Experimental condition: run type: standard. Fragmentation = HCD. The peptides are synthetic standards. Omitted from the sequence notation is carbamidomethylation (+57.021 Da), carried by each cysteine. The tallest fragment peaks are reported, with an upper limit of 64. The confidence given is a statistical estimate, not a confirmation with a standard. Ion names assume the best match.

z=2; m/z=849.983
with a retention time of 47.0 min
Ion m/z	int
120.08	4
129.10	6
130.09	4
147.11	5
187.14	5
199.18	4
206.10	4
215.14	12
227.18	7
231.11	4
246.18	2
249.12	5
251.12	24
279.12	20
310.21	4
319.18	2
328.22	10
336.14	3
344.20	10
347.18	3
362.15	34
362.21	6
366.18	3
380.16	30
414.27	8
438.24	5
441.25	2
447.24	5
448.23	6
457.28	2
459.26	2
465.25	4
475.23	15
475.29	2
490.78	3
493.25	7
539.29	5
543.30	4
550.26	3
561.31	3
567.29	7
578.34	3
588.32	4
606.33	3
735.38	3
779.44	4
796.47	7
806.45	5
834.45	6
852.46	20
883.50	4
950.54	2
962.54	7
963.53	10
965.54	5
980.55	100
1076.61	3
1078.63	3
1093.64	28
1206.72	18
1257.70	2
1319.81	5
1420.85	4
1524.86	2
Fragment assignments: 120.08: imm F | 129.10: y1-H2O | 130.09: y1-NH3 | 147.11: y1 | 187.14: TL-CO internal | 199.18: LL-CO internal | 215.14: TL internal | 227.18: LL internal | 231.11: FT-H2O internal | 246.18: y2 | 249.12: FT internal | 251.12: a2 | 279.12: b2 | 310.21: TLL-H2O internal | 328.22: TLL internal | 344.20: FTL-H2O internal | 362.15: b3-H2O | 362.21: FTL internal | 380.16: b3 | 414.27: y4 | 438.24: PSPR internal | 465.25: a4 | 475.23: b4-H2O | 475.29: FTLL internal | 490.78: y9++ | 493.25: b4 | 567.29: PSPRE internal | 588.32: b5-H2O | 606.33: b5 | 779.44: y7-NH3 | 796.47: y7 | 883.50: y8 | 962.54: y9-H2O | 963.53: y9-NH3 | 980.55: y9 | 1076.61: y10-NH3 | 1093.64: y10 | 1206.72: y11 | 1319.81: y12 | 1420.85: y13
Putative IDs:
1. MFTLLLPSPREPAVK: secure, 99%
Modifications: none
Explained intensity: 82%
Bond coverage: 10 of 14